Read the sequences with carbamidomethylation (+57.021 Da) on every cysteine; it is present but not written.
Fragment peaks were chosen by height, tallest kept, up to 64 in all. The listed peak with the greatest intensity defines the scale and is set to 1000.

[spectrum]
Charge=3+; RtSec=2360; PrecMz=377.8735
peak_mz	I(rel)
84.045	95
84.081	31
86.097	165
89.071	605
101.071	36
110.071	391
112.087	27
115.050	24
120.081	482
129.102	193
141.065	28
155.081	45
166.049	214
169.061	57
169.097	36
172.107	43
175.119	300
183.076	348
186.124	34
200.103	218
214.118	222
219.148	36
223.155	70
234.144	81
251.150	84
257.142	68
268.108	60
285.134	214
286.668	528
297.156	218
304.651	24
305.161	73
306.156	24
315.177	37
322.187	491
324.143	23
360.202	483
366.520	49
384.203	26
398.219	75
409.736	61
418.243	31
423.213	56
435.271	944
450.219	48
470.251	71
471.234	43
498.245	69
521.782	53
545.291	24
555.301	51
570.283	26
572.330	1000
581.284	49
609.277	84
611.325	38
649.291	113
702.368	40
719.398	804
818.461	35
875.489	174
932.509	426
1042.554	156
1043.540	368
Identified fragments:
| m/z | ion |
|---|---|
| 175.12 | y1 |
| 322.19 | y2 |
| 435.27 | y3 |
| 572.33 | y4 |
| 286.67 | y4 2+ |
| 719.40 | y5 |
| 360.20 | y5 2+ |
| 818.46 | y6 |
| 409.74 | y6 2+ |
| 875.49 | y7 |
| 932.51 | y8 |
| 200.10 | b2 |
| 305.16 | y2-NH3 |
| 418.24 | y3-NH3 |
| 555.30 | y4-NH3 |
| 702.37 | y5-NH3 |
| 1043.54 | y9-NH3 |
| 183.08 | b2-NH3 |
| 172.11 | a2 |
| 115.05 | int. GG |
| 214.12 | int. GGV |
| 223.16 | int. HI-CO |
| 251.15 | int. HI |
| 257.14 | int. FH-CO |
| 285.13 | int. FH |
| 384.20 | int. VFH |
| 398.22 | int. FHI |
| 545.29 | int. FHIF |
| 84.05 | Q-NH3 immonium |
| 86.10 | L/I immonium |
| 101.07 | Q immonium |
| 110.07 | H immonium |
| 112.09 | R-NH3 immonium |
| 120.08 | F immonium |
Assignment: AQGGVFHIFR (prob. 99%)
Molecular formula: C53H78N16O12; Calculated mass: 1130.5985 Da; Intensity explained: 76%; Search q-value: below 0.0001; Species: Sordaria macrospora; Neutral mass: 1130.599 Da

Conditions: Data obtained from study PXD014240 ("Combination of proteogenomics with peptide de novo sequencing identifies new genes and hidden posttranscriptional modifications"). The sample analysed here came from Sordaria macrospora. The digest was prepared with trypsin.